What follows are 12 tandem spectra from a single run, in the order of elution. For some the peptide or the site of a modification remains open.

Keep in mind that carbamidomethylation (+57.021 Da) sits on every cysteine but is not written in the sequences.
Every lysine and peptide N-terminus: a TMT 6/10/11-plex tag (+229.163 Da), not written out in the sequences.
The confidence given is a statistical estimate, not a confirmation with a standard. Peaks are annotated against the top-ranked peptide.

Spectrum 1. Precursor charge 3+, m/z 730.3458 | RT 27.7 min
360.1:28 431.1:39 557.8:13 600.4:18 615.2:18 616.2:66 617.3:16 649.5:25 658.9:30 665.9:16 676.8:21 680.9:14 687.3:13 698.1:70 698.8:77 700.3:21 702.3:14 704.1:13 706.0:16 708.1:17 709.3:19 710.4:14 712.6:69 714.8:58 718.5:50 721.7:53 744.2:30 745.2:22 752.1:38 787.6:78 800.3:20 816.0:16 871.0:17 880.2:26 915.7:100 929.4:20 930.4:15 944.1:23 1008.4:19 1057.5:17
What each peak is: 915.7 y(18)++ or b(16)++, 787.6 b(13)++, 616.2 y(6), 431.1 y(4), 752.1 b(12)++, 744.2 y(8), 658.9 b(10)++, 360.1 y(3), 944.1 b(17)++, 929.4 b(6), 800.3 b(5), 1008.4 b(18)++, 600.4 b(3), 615.2 b(9)++, 1057.5 b(7), 871.0 b(15)-H2O++, 816.0 b(14)++, 617.3 y(6) 13C, 557.8 y(12)-H2O++ or b(8)++, 687.3 y(7)
Peptide: EQLEAEQGDSEGAGQAGQR (confidence 99%)
Neutral mass: 2188.016 Da

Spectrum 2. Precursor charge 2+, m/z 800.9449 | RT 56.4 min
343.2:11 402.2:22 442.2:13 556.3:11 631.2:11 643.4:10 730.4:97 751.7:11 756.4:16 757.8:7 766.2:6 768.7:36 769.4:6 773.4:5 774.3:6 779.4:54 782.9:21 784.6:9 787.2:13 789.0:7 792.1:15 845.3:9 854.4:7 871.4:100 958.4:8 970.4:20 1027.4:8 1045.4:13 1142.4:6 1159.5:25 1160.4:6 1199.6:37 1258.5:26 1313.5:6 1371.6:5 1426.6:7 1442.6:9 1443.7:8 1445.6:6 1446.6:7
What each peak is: 871.4 b(6), 730.4 y(7), 1199.6 b(10), 1258.5 y(12), 1159.5 y(11), 402.2 y(3), 970.4 b(7), 756.4 b(5), 792.1 precursor-H2O++, 1045.4 y(10), 442.2 b(2), 343.2 b(1), 556.3 b(3), 631.2 y(6), 643.4 b(4), 845.3 y(8), 958.4 y(9), 1027.4 b(8) or y(10)-H2O, 854.4 b(6)-NH3, 1426.6 b(12), 1142.4 y(11)-NH3, 1160.4 y(11) 13C, 1313.5 b(11)
Peptide: LVNSLDVGGDNIR (confidence 99%)
Neutral mass: 1599.875 Da

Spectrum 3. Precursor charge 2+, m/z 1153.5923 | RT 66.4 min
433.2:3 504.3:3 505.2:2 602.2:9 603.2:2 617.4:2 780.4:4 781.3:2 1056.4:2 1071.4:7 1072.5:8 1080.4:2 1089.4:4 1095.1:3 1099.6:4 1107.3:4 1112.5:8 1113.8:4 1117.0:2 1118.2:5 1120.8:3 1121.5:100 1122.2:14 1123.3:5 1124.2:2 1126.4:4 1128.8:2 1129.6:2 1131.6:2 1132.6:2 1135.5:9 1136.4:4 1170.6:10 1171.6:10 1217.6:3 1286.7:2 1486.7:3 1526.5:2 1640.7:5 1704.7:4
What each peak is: 1170.6 y(9), 602.2 b(4), 1135.5 b(9), 1136.4 b(9) 13C, 780.4 y(5), 504.3 y(3), 433.2 y(2), 603.2 b(4) 13C, 617.4 y(4), 781.3 y(5) 13C
Peptide: GEADAM[Oxidation]SLDGGYIYIAGK with an M+1 precursor (confidence 60%); GEADAM[Oxidation]SLDGGYLYIAGK with an M+1 precursor (confidence 30%)
Neutral mass: 2305.170 Da (M+1 peak)

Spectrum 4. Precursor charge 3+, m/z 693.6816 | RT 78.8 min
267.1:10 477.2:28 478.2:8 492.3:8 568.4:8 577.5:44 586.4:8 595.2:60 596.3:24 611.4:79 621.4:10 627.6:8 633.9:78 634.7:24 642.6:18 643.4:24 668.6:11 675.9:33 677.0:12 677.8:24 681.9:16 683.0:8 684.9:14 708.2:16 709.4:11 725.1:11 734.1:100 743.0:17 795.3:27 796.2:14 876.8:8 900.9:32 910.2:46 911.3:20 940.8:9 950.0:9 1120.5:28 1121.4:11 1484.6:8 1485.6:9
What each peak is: 734.1 b(12)-H2O++, 633.9 b(10)-H2O++, 595.2 y(5), 577.5 b(9)-H2O++, 795.3 y(7), 596.3 y(5) 13C, 642.6 b(10)++, 743.0 b(12)++, 708.2 y(6), 796.2 y(7) 13C, 267.1 b(3)++, 1485.6 b(12) 13C, 876.8 b(15)-H2O++ or b(15)-NH3++, 1484.6 b(12), 586.4 b(9)++, 492.3 b(7)++
Peptide: DSTYSLSSTLSLPTSQY (confidence 60%)
Neutral mass: 2078.023 Da

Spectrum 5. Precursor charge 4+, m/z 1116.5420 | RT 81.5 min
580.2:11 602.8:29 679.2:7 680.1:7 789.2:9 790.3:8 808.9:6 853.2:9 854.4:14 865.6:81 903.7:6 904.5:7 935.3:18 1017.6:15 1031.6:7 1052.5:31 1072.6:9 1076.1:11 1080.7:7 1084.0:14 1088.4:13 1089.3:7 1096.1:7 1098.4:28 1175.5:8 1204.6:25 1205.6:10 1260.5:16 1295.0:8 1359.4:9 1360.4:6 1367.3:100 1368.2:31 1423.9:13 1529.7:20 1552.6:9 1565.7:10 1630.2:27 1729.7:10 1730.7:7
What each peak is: 1367.3 y(24)++, 865.6 b(13)++, 602.8 y(9)++, 1630.2 b(28)++, 1204.6 y(9), 1529.7 b(26)++, 935.3 b(6), 1260.5 b(9), 1423.9 y(25)++, 1088.4 y(18)++, 580.2 y(3), 1205.6 y(9) 13C, 1729.7 b(13), 1359.4 b(10), 1552.6 y(27)++, 1175.5 y(20)++, 679.2 y(4), 1730.7 b(13) 13C, 1031.6 y(17)++, 808.9 b(12)++, 1360.4 b(10) 13C
Peptide: DGQEEM[Oxidation]PEVVEQLPASESSLDELTQAAEPQANDVGFK with an M+1 precursor (confidence 85%)
Neutral mass: 4462.139 Da (M+1 peak)

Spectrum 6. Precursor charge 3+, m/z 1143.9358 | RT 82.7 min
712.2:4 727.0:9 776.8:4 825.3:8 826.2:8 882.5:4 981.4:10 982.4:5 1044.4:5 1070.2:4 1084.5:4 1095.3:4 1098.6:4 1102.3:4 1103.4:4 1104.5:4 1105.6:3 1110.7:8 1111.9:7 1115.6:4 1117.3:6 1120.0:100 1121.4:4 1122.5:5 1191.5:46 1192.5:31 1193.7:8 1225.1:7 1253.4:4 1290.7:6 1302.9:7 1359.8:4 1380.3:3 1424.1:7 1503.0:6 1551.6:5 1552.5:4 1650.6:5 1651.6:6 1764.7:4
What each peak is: 1120.0 b(19)++, 1191.5 y(11), 1192.5 y(11) 13C, 981.4 y(9), 727.0 b(12)++, 825.3 y(7), 1290.7 y(12), 982.4 y(9) 13C, 1551.6 b(13), 1070.2 b(18)++, 712.2 y(6), 1552.5 b(13) 13C, 882.5 b(15)++
Peptide: VSPSPELQEGQAVVLSCQVPIGVLEGTSYR with an M+1 precursor (confidence 90%)
Neutral mass: 3428.786 Da (M+1 peak)

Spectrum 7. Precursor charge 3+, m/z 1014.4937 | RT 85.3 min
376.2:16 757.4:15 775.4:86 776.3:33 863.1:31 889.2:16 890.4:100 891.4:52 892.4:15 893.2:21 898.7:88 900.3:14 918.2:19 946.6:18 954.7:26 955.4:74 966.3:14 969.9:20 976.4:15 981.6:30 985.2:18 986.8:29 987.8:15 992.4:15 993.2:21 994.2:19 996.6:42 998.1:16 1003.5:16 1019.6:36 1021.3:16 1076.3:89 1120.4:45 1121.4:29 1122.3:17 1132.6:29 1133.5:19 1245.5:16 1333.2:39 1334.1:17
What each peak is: 890.4 y(6), 1076.3 b(17)++, 898.7 b(14)++, 775.4 y(5), 955.4 b(15)++, 891.4 y(6) 13C, 1120.4 b(8), 1333.2 b(22)++, 1019.6 b(16)++, 776.3 y(5) 13C, 863.1 b(13)++, 1121.4 b(8) 13C, 1132.6 y(8), 893.2 b(5), 1003.5 y(7), 1021.3 b(7), 376.2 y(1), 1245.5 y(9), 757.4 y(5)-H2O
Peptide: M[Oxidation]SDWQGAVDSCLEALEIDPSNTK with an M+1 precursor (confidence 90%)
Protein's organism: Sus scrofa; Neutral mass: 3040.459 Da (M+1 peak)

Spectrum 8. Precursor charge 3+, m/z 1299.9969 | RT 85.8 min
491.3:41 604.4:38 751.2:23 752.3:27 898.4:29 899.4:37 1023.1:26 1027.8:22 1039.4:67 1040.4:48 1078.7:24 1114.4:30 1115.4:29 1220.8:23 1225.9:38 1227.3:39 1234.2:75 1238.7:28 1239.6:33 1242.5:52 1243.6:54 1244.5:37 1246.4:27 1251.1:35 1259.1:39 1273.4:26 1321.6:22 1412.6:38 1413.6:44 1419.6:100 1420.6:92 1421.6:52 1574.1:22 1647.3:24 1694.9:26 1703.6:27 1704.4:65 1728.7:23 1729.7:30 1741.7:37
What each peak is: 1419.6 b(13), 1420.6 b(13) 13C, 1039.4 b(9), 1242.5 y(10), 1040.4 b(9) 13C, 491.3 y(4), 604.4 y(5) or b(11)++, 1412.6 y(12), 1114.4 y(9), 1729.7 y(16) 13C, 898.4 y(7), 1703.6 b(33)++, 1078.7 y(21)++, 1647.3 b(32)++, 751.2 y(6), 1728.7 y(16)
Peptide: VGEPGQAGNPALVSAYGAGLEGGTTGIQSEFFINTTR with an M+2 precursor (confidence 85%)
Neutral mass: 3896.969 Da (M+2 peak)

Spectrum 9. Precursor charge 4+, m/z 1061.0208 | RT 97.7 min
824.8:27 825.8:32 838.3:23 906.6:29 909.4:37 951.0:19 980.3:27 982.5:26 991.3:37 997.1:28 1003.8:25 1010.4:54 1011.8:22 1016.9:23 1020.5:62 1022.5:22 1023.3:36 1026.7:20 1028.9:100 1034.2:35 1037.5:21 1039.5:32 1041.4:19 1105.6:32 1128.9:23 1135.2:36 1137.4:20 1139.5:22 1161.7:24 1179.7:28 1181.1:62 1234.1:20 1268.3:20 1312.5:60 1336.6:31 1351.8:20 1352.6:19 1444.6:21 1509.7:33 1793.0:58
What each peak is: 909.4 y(8), 906.6 b(14)++, 824.8 b(13)++, 980.3 y(9), 838.3 y(7), 1444.6 b(24)++, 1137.4 b(18)++, 1351.8 b(22)++
Peptide: LEIHNAVLEDEGVYTCEATNTLGQTLASAAFDAQAMR with an M+2 precursor (confidence 90%)
Neutral mass: 4240.054 Da (M+2 peak)

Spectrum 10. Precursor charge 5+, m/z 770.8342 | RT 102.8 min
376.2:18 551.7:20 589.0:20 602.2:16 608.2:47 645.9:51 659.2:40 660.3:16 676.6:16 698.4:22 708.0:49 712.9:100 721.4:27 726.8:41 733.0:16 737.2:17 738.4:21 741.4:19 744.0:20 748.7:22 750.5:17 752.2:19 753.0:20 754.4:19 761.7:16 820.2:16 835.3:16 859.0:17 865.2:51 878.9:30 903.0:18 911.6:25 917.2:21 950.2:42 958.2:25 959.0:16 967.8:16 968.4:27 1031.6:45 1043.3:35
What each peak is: 865.2 y(15)++, 708.0 b(15)+++, 608.2 y(12)++ or b(13)+++, 1031.6 b(22)+++, 950.2 b(20)+++, 726.8 b(16)+++, 659.2 y(7), 1043.3 y(18)++, 958.2 y(16)++, 911.6 b(13)++, 917.2 b(19)+++, 741.4 b(9)++ or y(8)-NH3, 660.3 y(7) 13C, 602.2 y(6)
Peptide: VHLSAEEKEAVLGLWGKVNVDEVGGEALGR with an M+1 precursor (confidence 95%)
Neutral mass: 3849.135 Da (M+1 peak)

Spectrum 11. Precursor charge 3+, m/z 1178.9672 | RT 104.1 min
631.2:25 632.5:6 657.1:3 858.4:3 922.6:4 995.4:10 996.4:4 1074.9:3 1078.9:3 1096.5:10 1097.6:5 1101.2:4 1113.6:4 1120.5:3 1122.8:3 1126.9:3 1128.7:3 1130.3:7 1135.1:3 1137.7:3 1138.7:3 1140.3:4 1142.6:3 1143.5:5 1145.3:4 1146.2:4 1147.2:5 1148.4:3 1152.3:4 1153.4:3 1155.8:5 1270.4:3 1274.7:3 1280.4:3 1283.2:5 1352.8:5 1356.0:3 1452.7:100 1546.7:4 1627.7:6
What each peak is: 1452.7 b(24)++, 631.2 y(4), 1096.5 b(8), 995.4 b(7), 1097.6 b(8) 13C, 996.4 b(7) 13C, 858.4 y(6), 1270.4 y(21)++
Peptide: VYGSFLVTPESGYNVSLLYDLENLPASK with an M+1 precursor (confidence 55%); VYGSFLVTPESGYN[Deamidated]VSLLYDLENLPASK (confidence 5%)
Neutral mass: 3533.880 Da (M+1 peak)

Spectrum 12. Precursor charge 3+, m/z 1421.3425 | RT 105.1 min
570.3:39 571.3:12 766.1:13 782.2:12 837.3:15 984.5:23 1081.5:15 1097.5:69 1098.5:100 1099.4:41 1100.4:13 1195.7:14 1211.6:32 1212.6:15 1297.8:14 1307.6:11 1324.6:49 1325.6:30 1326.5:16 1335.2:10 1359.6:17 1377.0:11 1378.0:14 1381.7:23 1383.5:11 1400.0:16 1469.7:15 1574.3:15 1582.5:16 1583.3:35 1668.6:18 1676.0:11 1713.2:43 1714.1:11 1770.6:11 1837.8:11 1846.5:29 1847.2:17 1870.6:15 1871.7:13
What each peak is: 1098.5 y(7), 1097.5 b(8), 1324.6 y(9), 1713.2 b(29)++, 1099.4 y(7) 13C, 570.3 b(3), 1211.6 y(8), 1325.6 y(9) 13C, 1846.5 y(31)++, 984.5 y(6), 1668.6 b(13), 1582.5 y(26)++ or b(27)++, 837.3 y(5), 1212.6 y(8) 13C, 1081.5 y(7)-NH3, 782.2 b(5), 571.3 b(3) 13C, 1676.0 y(28)++, 1307.6 y(9)-NH3
Peptide: NILPDEGEPTDEETTGDISDSMDFVLLNFAEM[Oxidation]NK with an M+1 precursor (confidence 85%)
Neutral mass: 4261.006 Da (M+1 peak)

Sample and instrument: The sample under study is from Sus scrofa domesticus. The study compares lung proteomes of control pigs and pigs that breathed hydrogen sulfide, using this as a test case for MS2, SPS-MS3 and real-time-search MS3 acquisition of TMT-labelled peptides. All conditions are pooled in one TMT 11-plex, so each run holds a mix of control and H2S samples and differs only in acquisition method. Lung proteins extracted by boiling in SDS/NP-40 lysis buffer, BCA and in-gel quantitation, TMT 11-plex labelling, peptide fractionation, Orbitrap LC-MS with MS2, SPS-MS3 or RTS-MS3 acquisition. Cleaved with trypsin. Instrument used: Orbitrap Fusion Lumos. Fragmentation used: CID. Fragment m/z values are accurate only to about 0.5.